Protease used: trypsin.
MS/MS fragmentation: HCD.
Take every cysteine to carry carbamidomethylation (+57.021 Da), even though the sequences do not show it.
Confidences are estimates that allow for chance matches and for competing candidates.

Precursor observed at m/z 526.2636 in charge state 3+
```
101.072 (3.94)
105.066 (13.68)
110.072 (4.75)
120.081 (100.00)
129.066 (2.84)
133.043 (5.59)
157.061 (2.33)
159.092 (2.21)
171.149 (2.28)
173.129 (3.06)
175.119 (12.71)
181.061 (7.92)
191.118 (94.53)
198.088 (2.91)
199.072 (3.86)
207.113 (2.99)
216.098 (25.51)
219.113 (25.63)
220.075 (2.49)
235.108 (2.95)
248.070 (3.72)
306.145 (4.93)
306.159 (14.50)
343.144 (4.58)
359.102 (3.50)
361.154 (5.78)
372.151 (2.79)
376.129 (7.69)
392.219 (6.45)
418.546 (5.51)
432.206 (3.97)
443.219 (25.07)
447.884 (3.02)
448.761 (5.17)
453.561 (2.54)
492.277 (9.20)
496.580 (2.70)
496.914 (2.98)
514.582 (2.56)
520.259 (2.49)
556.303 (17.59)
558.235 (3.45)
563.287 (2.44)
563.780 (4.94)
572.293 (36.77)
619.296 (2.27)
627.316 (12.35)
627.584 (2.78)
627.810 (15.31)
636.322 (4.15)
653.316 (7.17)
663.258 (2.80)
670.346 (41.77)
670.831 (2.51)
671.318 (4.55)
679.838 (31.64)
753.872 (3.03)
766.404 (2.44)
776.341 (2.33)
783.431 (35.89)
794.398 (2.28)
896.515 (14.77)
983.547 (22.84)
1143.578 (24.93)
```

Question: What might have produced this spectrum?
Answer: AFSQCSLLNLHMR
Posterior probability: 99%
Not ruled out: nothing close

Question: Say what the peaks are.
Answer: 120.08 imm. F, 191.12 a(2), 670.35 y(5), 572.29 y(9)++, 783.43 y(6), 679.84 y(11)++, 219.11 b(2), 216.10 SQ internal, 443.22 y(3), 1143.58 y(9), 983.55 y(8), 556.30 y(4), 896.52 y(7), 306.16 y(2), 175.12 y(1), 627.32 b(11)-H2O++, 492.28 y(8)++, 376.13 SQC internal, 653.32 y(5)-NH3, 392.22 y(6)++, 361.15 CSL internal, 133.04 imm. C(cam), 448.76 y(7)++, 563.78 y(9)-NH3++, 306.15 b(3), 110.07 imm. H, 343.14 CSL-H2O internal, 671.32 y(11)-NH3++, 101.07 imm. Q, 248.07 CS internal, 207.11 FS-CO internal, 235.11 FS internal, 198.09 SQ-H2O internal, 663.26 b(6)-H2O, 453.56 y(11)+++, 670.83 y(11)-H2O++, 220.08 CS-CO internal, 520.26 precursor-H2O+++, 563.29 y(9)-H2O++, 766.40 y(6)-NH3, 776.34 b(7)-H2O